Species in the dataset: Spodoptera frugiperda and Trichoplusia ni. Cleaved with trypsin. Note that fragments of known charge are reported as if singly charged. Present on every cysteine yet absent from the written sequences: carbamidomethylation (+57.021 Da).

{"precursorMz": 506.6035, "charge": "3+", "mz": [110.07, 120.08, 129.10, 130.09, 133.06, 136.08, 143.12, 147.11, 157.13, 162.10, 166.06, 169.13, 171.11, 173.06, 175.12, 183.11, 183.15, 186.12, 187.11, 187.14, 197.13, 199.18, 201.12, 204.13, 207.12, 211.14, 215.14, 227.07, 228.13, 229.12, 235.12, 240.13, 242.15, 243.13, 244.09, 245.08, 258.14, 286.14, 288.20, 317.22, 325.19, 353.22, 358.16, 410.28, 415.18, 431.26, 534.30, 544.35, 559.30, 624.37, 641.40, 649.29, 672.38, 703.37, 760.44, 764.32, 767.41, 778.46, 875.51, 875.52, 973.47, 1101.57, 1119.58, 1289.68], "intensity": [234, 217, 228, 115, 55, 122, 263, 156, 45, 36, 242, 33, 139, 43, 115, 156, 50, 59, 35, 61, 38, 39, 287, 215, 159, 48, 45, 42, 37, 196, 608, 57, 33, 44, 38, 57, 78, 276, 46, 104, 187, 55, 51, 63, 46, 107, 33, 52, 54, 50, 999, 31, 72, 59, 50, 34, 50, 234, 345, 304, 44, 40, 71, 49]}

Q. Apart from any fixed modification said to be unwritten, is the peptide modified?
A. Negative.

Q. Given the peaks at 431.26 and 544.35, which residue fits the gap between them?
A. The residue mass of leucine or isoleucine (L/I) is 113.08, which matches the gap of 113.09.

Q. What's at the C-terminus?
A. Lysine, symbol K.

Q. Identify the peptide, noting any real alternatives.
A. IDGLEDPHPLNLGK
P(correct): 0.99

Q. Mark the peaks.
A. y6 at 641.40, internal-PH at 235.12, y8 at 875.51, a2 at 201.12, b3 at 286.14, internal-GL-CO at 143.12, y7 at 778.46, immonium H at 110.07, y1-H2O at 129.10, y2 at 204.13, b2 at 229.12, internal-PLN at 325.19, internal-PH-CO at 207.12, y1 at 147.11, internal-GL at 171.11, y1-NH3 at 130.09, y4 at 431.26, y3 at 317.22, a3 at 258.14, internal-PHPLNL at 672.38, y10 at 1119.58, y2-H2O at 186.12, internal-ED at 245.08, internal-PHPLN at 559.30, y5 at 544.35, internal-LED at 358.16, internal-PL-CO at 183.15, y6-NH3 at 624.37, y12 at 1289.68, internal-PL at 211.14, internal-DGLE at 415.18, internal-LE-CO at 215.14, internal-LE at 243.13, internal-DG at 173.06, internal-ED-H2O at 227.07, y10-H2O at 1101.57, internal-LN at 228.13, y2-NH3 at 187.11

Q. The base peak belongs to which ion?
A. The peak at m/z 641.40 is the ion y6, which here means the last 6 residues (PLNLGK), charge 1+.